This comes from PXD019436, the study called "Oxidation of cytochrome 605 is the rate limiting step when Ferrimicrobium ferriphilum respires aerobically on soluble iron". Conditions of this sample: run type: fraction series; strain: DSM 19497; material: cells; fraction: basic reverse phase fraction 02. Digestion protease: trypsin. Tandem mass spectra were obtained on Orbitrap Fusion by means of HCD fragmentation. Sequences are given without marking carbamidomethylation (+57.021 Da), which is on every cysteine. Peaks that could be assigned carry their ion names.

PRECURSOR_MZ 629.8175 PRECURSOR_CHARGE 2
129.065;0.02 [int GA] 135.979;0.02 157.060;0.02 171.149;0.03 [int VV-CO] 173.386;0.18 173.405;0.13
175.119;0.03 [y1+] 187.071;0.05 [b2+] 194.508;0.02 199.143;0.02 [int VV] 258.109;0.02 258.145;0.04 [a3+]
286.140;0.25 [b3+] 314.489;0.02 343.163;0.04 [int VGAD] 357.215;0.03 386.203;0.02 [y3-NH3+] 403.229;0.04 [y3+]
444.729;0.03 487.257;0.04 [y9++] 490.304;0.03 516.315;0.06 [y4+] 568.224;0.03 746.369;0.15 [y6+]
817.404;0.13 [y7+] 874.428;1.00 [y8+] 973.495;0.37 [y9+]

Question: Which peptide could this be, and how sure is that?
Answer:
1) ADVVGADDLVER 99%

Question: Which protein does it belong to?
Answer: Large ribosomal subunit protein uL1 (rplA, A0A0D8FYQ8), residues 90 to 101.

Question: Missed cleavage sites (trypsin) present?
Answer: No missed cleavages.

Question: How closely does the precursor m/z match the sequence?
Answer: theoretical_mz=629.8173; error=+0.3 ppm.

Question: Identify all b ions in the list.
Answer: b2 and b3.